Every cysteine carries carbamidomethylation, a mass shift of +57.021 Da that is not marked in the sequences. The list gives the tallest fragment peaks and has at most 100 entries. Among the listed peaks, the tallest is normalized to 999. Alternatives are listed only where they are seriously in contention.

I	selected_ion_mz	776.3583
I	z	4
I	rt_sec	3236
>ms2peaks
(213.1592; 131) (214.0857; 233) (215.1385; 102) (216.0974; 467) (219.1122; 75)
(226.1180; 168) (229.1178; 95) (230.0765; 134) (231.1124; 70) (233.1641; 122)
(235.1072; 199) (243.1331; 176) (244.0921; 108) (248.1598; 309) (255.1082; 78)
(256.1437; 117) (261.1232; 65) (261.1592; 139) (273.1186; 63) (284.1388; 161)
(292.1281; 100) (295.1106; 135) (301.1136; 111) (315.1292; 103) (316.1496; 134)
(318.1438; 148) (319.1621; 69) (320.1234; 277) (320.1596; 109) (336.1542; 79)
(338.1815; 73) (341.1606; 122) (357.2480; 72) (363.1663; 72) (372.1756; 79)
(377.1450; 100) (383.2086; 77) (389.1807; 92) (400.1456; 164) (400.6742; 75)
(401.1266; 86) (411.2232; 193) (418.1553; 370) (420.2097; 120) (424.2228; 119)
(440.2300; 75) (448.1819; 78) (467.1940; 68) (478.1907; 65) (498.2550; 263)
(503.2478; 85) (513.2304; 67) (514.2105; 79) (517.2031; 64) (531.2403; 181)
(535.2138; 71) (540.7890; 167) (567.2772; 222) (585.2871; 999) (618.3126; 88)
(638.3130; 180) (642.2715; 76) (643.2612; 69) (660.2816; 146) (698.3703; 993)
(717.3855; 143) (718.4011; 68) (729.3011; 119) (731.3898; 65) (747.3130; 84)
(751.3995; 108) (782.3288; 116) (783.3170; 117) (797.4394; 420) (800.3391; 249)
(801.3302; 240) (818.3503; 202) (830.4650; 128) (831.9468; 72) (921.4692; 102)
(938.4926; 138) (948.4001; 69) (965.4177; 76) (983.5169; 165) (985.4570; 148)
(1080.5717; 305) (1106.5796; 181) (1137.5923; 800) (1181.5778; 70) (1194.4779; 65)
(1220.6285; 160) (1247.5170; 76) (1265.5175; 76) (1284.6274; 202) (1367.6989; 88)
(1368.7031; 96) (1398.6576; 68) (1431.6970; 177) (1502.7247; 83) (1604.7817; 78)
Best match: NTSDIESAFGDGAYATAFM(+15.99)GPWVISSYTK
Confidence in the match: firm, 99%
Precursor mass error: +2.5 ppm; Bonds covered: 21 of 28; Organism: Acetivibrio thermocellus; Measured neutral mass: 3101.404 Da; Order not shown by the fragments: N1-T2, S3-D4, G10-G12, Y14-T16, T28-K29
Peak identities:
  213.1592 internal VI
  215.1385 internal IE-CO
  216.0974 b2
  219.1122 internal AF
  229.1178 internal DI
  230.0765 internal GDG
  235.1072 internal AY
  243.1331 internal IE
  244.0921 internal DGA
  248.1598 y2
  284.1388 y5-H2O^2+
  292.1281 internal GAY
  295.1106 internal FM(+15.99)
  301.1136 internal GDGA
  316.1496 internal SDI
  318.1438 internal YAT-H2O
  320.1234 internal FGD
  320.1596 internal TAF
  336.1542 internal YAT
  341.1606 internal GPW
  363.1663 internal SAFG
  377.1450 internal FGDG
  383.2086 internal PWV
  400.1456 b4-H2O
  401.1266 b4-NH3
  411.2232 y3
  418.1553 b4
  440.2300 internal GPWV
  467.1940 internal TAFM(+15.99)
  498.2550 y4
  503.2478 a5
  513.2304 b5-H2O
  514.2105 b5-NH3
  531.2403 b5
  540.7890 y9^2+
  567.2772 y5-H2O
  585.2871 y5
  642.2715 b6-H2O
  643.2612 b6-NH3
  660.2816 b6
  698.3703 y6
  729.3011 b7-H2O
  747.3130 b7
  797.4394 y7
  800.3391 b8-H2O
  801.3302 b8-NH3
  818.3503 b8
  948.4001 b9-NH3
  965.4177 b9
  983.5169 y8
  1080.5717 y9
  1137.5923 y10
  1194.4779 b12
  1220.6285 y11-CH4SO
  1247.5170 b13-H2O
  1265.5175 b13
  1284.6274 y11
  1367.6989 y12-CH4SO
  1368.7031 y12-CH4SO 13C
  1431.6970 y12
  1502.7247 y13

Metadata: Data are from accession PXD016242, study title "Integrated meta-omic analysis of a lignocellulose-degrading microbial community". Experimental condition: organism: SEM1b microbial consortium (Ruminiclostridium thermocellum, Coprothermobacter proteolyticus, Methanothermobacter thermautotrophicus and others); material: cells from culture; medium: spruce cellulose medium; time: 18 h. Digestion enzyme: trypsin. Note that the data were acquired on Q Exactive with HCD fragmentation.